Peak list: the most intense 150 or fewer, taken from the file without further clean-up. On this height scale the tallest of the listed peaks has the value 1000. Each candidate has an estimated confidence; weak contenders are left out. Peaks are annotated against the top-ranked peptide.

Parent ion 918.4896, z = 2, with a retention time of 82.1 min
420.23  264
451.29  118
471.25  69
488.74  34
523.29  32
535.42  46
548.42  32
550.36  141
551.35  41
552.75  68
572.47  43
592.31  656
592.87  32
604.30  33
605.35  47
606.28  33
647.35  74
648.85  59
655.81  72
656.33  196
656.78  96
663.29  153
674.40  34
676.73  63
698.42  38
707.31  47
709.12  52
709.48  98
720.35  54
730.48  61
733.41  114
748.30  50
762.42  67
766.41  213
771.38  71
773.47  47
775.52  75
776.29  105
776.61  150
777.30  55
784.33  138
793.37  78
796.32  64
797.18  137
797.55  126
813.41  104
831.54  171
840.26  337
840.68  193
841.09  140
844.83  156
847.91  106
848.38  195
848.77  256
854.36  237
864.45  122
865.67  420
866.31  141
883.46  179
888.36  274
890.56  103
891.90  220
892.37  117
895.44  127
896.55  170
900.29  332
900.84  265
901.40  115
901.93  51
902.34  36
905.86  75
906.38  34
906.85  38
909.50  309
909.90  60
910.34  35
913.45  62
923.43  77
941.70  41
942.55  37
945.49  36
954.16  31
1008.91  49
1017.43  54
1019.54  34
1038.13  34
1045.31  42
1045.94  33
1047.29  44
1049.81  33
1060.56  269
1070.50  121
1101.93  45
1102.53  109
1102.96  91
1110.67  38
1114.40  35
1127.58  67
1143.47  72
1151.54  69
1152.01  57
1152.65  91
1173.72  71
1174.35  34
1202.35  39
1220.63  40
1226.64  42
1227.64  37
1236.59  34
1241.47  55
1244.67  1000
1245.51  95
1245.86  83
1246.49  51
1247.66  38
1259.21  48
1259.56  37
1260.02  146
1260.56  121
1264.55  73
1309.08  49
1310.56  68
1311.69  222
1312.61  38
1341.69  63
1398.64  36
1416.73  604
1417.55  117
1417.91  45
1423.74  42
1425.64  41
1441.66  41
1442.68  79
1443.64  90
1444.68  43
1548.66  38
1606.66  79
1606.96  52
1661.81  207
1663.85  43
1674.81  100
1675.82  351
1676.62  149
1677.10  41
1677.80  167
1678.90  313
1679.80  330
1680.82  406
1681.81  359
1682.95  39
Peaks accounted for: 572.47 y5, 709.48 y6 +H, 766.41 y7 +G, 913.45 y8 +F, 1060.56 y9 +F, 1173.72 y10 +L, 1244.67 y11 +A, 1416.73 y13 +GD, 420.23 b1 +[+304.2071]-D, 592.31 b3 +GD, 663.29 b4 +A, 776.29 b5 +L, 923.43 b6 +F, 1070.50 b7 +F, 1127.58 b8 +G, 1264.55 b9 +H, 1661.81 b13, 831.54 b13^2+, 1341.69 y12-H2O, 1398.64 y13-H2O, 895.44 a6, 1236.59 a9, 909.50 parent-H2O^2+, 1245.51 y11 M+1, 1417.55 y13 M+1
Call: [+304.2071]-DGDALFFGHGLNIR, probability 99%
PTMs: a TMTpro tag on the N-terminus
Monoisotopic mass: 1834.9651 Da
Cleavages seen: 9 of 13
Protein's organism: Streptomyces formicae
Precursor neutral mass: 1834.965 Da

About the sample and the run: The specimen is from Streptomyces formicae. The sample: material: whole-cell biomass; medium: SFM agar; time: 5 days growth. The digesting enzyme was trypsin. Fragmentation: CID; instrument: Orbitrap Eclipse. The fragment scans are low resolution (about ±0.5 m/z).